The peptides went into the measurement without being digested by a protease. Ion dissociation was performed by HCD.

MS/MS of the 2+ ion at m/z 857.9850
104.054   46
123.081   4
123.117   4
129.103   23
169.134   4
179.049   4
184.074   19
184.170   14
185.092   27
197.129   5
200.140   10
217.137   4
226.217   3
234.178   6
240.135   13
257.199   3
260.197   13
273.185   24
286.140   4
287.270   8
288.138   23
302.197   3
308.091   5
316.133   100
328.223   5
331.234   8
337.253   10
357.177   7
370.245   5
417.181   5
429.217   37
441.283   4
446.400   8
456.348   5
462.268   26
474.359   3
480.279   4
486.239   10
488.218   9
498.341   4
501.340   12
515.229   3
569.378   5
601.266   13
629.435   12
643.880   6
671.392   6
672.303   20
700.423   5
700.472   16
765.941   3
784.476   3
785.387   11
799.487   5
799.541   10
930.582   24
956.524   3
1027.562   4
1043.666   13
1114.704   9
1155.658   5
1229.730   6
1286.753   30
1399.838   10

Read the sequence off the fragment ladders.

Precursor neutral mass is 1713.955 Da (m/z 857.9850, charge state 2+).

Starting from water plus a proton (19.018), the y series reads from the C-terminus:
y2 260.197: +241.179 = a gap that may be K + L/I (this step gives no order)
y3 331.234: +71.037 = A
y5 501.340: +170.106 = a gap that may be A + V, or G + L/I (this step gives no order)
y6 629.435: +128.095 = K
y7 700.472: +71.037 = A
y8 799.541: +99.069 = V
y9 930.582: +131.041 = M
y10 1043.666: +113.084 = L/I
y11 1114.704: +71.038 = A
y12 1229.730: +115.026 = D
y13 1286.753: +57.023 = G
y14 1399.838: +113.085 = L/I
Intact peptide (MH+) less the final y ion: 315.12 = a gap that may be E + W (this step gives no order)

b series, reading in from the N-terminus, initial value a proton (1.007):
b2 185.092: +184.085 = a gap that may be P + S (this step gives no order)
b3 316.133: +131.041 = M
b4 429.217: +113.084 = L/I
b5 486.239: +57.022 = G
b6 601.266: +115.027 = D
b7 672.303: +71.037 = A
b8 785.387: +113.084 = L/I

Result: <184.085>MLGDALMVAK<170.106>A<241.179>, incomplete where a mass is shown. Read L as L or I.

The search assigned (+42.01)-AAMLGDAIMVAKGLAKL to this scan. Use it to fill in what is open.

Gap 184.085 -> (+42.01)-AA (184.085)
Gap 170.106 -> GL (170.106)
Gap 241.179 -> KL (241.179)
Total: 1713.952 Da calculated, 1713.955 Da from the precursor.

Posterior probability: 99%
Labelled peaks:
104.05	imm M
185.09	b(2)
200.14	internal AK
260.20	y(2)
286.14	internal LGD
288.14	a(3)
316.13	b(3)
331.23	y(3)
357.18	internal LGDA
370.25	internal AKGL
417.18	internal MLGD
429.22	b(4)
486.24	b(5)
501.34	y(5)
601.27	b(6)
629.44	y(6)
643.88	y(13)^2+
672.30	b(7)
700.42	y(14)^2+
700.47	y(7)
765.94	y(15)^2+
785.39	b(8)
799.54	y(8)
930.58	y(9)
1043.67	y(10)
1114.70	y(11)
1229.73	y(12)
1286.75	y(13)
1399.84	y(14)